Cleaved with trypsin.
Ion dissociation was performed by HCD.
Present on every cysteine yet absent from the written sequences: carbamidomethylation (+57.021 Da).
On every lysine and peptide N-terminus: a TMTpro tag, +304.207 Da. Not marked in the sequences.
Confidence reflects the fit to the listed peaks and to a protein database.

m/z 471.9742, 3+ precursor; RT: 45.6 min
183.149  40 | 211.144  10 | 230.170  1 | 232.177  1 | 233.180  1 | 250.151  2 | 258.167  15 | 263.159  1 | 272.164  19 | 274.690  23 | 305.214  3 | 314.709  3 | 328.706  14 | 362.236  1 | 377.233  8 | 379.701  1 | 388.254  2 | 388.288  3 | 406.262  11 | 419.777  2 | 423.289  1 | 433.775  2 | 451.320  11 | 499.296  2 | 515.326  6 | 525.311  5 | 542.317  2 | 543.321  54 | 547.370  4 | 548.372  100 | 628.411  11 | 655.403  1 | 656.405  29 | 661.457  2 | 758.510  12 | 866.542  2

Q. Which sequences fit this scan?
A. THIPIPK (99%)

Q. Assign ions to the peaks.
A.
ion	m/z
y1	451.320
y2	548.372
y2++	274.690
y3	661.457
y4	758.510
b1	406.262
b2	543.321
b2++	272.164
b3	656.405
b3++	328.706
b4++	377.233
b5	866.542
b5++	433.775
b2-H2O	525.311
b2-H2O++	263.159
a2	515.326
a3	628.411
int(IP-CO)	183.149
int(IP)	211.144
cleaved tag	305.214